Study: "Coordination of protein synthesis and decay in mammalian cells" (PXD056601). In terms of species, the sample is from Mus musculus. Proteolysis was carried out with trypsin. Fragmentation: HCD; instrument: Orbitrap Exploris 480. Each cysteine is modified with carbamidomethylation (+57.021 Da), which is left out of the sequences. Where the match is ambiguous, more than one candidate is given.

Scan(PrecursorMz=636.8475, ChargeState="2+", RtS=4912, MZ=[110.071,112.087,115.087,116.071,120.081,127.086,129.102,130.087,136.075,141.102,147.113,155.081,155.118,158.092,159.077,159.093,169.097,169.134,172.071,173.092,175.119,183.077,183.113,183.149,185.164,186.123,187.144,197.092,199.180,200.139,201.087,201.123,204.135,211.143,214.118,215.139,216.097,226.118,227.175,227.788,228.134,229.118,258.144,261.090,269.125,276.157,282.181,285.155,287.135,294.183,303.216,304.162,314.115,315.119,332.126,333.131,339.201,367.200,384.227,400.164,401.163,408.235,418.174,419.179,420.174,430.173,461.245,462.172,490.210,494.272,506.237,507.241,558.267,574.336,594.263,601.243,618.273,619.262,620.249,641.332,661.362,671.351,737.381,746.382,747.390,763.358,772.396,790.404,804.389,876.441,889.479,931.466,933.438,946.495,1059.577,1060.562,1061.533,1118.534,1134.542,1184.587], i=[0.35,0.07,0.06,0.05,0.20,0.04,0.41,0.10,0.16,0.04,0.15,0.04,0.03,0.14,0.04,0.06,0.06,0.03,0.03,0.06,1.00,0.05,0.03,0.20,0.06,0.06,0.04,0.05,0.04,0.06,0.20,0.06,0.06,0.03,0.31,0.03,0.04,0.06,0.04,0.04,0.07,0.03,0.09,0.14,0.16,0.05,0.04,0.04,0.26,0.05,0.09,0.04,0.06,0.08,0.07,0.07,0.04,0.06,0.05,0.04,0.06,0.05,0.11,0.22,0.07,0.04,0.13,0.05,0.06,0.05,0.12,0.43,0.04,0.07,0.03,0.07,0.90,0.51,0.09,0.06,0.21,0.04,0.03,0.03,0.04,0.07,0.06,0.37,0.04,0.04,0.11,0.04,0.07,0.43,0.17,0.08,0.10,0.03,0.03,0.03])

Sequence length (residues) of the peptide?
A total of 13 residues.

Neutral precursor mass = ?
Multiplying (m/z − 1.00728) by 2 gives a neutral mass of 1271.680 Da.

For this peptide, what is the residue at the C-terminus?
The residue is arginine (R).

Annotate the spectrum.
m/z 112.09: imm R-NH3
m/z 158.09: y1-NH3
m/z 175.12: y1
m/z 186.12: a2
m/z 197.09: b2-NH3
m/z 214.12: b2
m/z 228.13: int(LGG)
m/z 258.14: int(SLG)
m/z 285.16: int(NLG)
m/z 287.14: int(GGAT)
m/z 367.20: b4-NH3
m/z 384.23: b4
m/z 461.25: y5
m/z 574.34: y6
m/z 661.36: y7
m/z 772.40: y8-H2O
m/z 790.40: y8
m/z 889.48: y9
m/z 946.50: y10
m/z 1059.58: y11

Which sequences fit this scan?
#1 VNLGVESLGGATR (firm)

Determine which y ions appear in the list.
y1, y5, y6, y7, y8, y9, y10 and y11.

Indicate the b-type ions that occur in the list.
b2 and b4.

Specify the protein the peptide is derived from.
E3 SUMO-protein ligase ZNF451 (Znf451, Q8C0P7), residues 445 to 457; it is shared, with other genes numbering 1.

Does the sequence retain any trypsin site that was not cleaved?
No missed cleavages.